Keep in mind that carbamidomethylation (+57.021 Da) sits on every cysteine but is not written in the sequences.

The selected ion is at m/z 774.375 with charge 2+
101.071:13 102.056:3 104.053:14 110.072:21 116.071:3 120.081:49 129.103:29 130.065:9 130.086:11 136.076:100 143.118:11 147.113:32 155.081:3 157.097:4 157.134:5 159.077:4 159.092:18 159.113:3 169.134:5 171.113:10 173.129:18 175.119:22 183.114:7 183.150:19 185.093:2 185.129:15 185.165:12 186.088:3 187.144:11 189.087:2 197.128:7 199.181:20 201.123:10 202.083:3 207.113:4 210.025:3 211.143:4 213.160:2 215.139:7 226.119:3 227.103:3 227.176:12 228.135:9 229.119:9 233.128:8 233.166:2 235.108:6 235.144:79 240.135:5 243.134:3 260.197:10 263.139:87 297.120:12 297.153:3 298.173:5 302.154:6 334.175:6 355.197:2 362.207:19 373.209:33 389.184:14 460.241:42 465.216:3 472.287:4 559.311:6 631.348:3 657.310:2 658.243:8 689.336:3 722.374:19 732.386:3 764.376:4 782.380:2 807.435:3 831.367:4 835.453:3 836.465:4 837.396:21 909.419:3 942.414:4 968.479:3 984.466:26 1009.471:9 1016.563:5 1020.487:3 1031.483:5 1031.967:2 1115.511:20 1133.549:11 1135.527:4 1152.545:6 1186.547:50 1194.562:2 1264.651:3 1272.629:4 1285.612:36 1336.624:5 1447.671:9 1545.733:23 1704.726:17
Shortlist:
1. VYVAMFDYVSPEK [99%]
Elemental formula: C73H106N14O21S | Calculated monoisotopic mass: 1546.7378 Da | Matched intensity: 58% | Backbone bonds with an ion: 10 of 12 | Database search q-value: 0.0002 | Taxon: Trypanosoma brucei | Observed mass: 1546.735 Da | Order not shown by the fragments: V1-Y2, P11-E12
Peak assignments: y1+ = 147.113 | y3+ = 373.209 | y4+ = 460.241 | y5+ = 559.311 | y6+ = 722.374 | y7+ = 837.396 | y8+ = 984.466 | y9+ = 1115.511 | y10+ = 1186.547 | y11+ = 1285.612 | b2+ = 263.139 | b3+ = 362.207 | y1-H2O+ = 129.103 | y1-NH3+ = 130.086 | y3-H2O+ = 355.197 | a2+ = 235.144 | internal VA-CO = 143.118 | internal SP-CO = 157.097 | internal VA = 171.113 | internal SP = 185.093 | internal PE = 227.103 | internal VAM = 302.154 | internal YVA = 334.175 | internal YVAM = 465.216 | immonium E = 102.056 | immonium M = 104.053 | immonium F = 120.081 | immonium Y = 136.076

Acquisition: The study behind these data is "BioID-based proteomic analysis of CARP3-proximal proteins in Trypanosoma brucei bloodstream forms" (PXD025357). The sample is from Trypanosoma brucei. Experimental condition: material: cells; time: bloodstream form. The digesting enzyme was trypsin. The instrument used was Q Exactive. Charge deconvolution was applied to those fragments whose charge was readable.